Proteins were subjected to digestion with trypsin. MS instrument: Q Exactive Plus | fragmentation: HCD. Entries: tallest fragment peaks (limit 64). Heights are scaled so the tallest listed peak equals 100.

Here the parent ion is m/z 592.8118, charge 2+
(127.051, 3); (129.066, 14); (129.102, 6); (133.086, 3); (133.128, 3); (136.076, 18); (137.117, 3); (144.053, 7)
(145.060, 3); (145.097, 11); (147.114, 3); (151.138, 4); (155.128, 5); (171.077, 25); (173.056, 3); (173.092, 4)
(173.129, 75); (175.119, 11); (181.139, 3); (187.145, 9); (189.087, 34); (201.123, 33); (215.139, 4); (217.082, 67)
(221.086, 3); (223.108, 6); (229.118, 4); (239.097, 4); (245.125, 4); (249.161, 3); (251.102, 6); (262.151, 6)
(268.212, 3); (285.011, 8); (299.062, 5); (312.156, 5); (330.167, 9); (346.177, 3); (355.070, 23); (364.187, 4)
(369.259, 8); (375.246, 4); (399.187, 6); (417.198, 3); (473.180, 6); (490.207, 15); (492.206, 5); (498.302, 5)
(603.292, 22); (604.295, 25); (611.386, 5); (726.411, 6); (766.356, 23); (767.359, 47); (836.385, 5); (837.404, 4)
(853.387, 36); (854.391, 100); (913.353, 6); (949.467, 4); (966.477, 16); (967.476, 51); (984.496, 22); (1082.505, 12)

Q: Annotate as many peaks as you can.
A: 155.128: y(1); 268.212: y(2); 369.259: y(3); 498.302: y(4); 611.386: y(5); 726.411: y(6); 984.496: y(8); 201.123: b(2); 330.167: b(3); 137.117: y(1)-H2O; 966.477: y(8)-H2O; 967.476: y(8)-NH3; 312.156: b(3)-H2O; 173.129: a(2)

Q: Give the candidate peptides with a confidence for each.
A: SLEEDLETLK[Label:13C(6)15N(2)] (confidence 99%)

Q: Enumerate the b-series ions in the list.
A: b2 and b3.

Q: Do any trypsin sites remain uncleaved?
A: No, none.

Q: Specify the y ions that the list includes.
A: y1, y2, y3, y4, y5, y6 and y8.

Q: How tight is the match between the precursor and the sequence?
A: Since the calculated m/z is 592.8105, the error works out to +2.3 ppm.